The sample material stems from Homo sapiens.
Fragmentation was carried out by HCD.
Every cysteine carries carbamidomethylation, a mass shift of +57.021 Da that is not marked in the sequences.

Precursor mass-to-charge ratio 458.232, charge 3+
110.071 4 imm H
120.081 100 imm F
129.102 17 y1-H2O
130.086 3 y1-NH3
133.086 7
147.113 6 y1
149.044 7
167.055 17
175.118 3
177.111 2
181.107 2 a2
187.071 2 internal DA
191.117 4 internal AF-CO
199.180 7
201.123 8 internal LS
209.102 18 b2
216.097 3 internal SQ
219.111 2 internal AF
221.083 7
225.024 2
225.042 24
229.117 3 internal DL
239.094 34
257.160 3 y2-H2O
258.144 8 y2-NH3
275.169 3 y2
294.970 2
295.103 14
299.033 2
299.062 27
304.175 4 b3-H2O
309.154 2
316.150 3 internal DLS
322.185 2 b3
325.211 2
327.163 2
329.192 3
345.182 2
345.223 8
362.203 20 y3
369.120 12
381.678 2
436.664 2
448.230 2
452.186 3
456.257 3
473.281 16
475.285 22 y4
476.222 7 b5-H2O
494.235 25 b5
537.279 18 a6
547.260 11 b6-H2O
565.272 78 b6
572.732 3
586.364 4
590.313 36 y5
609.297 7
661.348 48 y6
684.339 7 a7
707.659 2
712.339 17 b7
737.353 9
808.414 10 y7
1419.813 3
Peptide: HALGDAFADLSQK 0.99
Modifications: none; Chemical formula: C60H93N17O20; Matched intensity: 67%; Cleavages seen: 10 of 12; Species: Homo sapiens